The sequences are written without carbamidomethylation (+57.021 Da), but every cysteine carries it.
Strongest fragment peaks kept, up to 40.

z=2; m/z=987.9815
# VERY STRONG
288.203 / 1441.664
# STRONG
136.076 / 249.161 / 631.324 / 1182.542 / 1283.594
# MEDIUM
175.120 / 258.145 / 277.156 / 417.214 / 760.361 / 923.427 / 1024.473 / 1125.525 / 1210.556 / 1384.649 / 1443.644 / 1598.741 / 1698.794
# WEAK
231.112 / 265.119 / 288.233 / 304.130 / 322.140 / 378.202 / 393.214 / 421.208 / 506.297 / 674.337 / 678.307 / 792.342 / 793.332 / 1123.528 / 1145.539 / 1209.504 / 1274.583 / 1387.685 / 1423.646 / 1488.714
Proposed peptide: IYTGVGTTGTTYEPMDLR
Estimated confidence: near certain
PTMs: none | Chemical formula: C86H135N21O30S | Monoisotopic mass: 1973.9404 Da | Explained intensity: 84% | Residues whose order the peaks leave open: I1-Y2, G4-G6, M15-D16
Peak assignments: 175.120 -> y1; 288.203 -> y2; 631.324 -> y5; 760.361 -> y6; 923.427 -> y7; 1024.473 -> y8; 1125.525 -> y9; 1182.542 -> y10; 1283.594 -> y11; 1384.649 -> y12; 1698.794 -> y16; 277.156 -> b2; 378.202 -> b3; 1441.664 -> b14; 417.214 -> b4-18; 1423.646 -> b14-18; 249.161 -> a2; 258.145 -> int(TGV); 265.119 -> int(YT); 304.130 -> int(YTG-18); 322.140 -> int(YTG); 421.208 -> int(YTGV); 136.076 -> Y immonium

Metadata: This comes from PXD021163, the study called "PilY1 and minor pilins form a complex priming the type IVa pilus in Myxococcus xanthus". Sampled organism(s): Myxococcus xanthus DK 1622. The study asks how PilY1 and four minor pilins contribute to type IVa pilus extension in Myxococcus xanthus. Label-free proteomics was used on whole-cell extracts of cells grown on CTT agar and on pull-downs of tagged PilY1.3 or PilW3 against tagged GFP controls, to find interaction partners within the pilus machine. The sample: strain: DK1622 derivative. The peptides come from proteins digested with trypsin. Mass spectrometer: Q Exactive.